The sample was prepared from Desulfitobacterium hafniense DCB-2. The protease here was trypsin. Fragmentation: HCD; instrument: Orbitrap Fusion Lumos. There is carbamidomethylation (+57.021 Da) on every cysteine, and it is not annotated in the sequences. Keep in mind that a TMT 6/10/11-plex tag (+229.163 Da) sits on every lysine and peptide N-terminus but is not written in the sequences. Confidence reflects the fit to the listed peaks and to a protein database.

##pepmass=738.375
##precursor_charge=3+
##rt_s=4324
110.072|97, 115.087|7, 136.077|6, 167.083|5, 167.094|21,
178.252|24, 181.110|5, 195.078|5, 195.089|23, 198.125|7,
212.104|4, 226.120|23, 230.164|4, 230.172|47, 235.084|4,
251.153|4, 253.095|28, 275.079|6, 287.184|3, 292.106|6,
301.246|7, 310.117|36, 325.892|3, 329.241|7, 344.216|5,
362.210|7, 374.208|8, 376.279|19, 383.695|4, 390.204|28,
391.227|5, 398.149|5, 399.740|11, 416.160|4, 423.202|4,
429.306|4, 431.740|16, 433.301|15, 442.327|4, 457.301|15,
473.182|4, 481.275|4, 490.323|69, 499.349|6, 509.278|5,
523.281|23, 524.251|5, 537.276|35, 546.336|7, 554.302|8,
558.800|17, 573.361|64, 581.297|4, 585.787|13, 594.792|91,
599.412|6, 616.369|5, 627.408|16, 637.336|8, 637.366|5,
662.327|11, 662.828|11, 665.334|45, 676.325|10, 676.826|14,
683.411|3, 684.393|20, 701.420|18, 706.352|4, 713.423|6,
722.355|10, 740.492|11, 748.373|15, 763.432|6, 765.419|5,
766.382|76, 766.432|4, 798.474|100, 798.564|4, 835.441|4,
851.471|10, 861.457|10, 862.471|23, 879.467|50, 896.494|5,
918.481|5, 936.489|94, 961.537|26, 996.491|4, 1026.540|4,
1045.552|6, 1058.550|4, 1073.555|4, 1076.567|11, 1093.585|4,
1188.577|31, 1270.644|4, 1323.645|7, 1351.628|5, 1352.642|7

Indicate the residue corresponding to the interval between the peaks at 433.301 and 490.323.
Observed difference: 57.022. Matching residue: glycine (G). Residue mass: 57.021.

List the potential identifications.
CFQTLGHDYPQM[+15.9949]GGK [0.99]

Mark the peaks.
{"376.279": "y1", "433.301": "y2", "490.323": "y3", "637.366": "y4", "765.419": "y5", "862.471": "y6", "431.740": "y6^2", "390.204": "b1", "537.276": "b2", "665.334": "b3", "766.382": "b4", "879.467": "b5", "936.489": "b6", "1073.555": "b7", "1188.577": "b8", "594.792": "b8^2", "676.325": "b9^2", "573.361": "y4-CH4SO", "701.420": "y5-CH4SO", "798.474": "y6-CH4SO", "399.740": "y6-CH4SO^2", "961.537": "y7-CH4SO", "1076.567": "y8-CH4SO", "1270.644": "y10-CH4SO", "748.373": "b4-H2O", "861.457": "b5-H2O", "918.481": "b6-H2O", "585.787": "b8-H2O^2", "362.210": "a1", "509.278": "a2", "637.336": "a3", "851.471": "a5", "1045.552": "a7", "167.094": "int GH-CO", "195.089": "int GH", "198.125": "int PQ-CO", "226.120": "int PQ", "253.095": "int HD", "310.117": "int GHD", "416.160": "int HDY", "423.202": "int LGHD", "473.182": "int GHDY", "110.072": "imm(H)", "136.077": "imm(Y)", "230.172": "whole tag", "676.826": "b9^2 isotope"}

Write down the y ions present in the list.
y1, y2, y3, y4, y5 and y6.

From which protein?
4Fe-4S ferredoxin-type domain-containing protein (Dhaf_4528, B8FWN1), residues 534 to 548.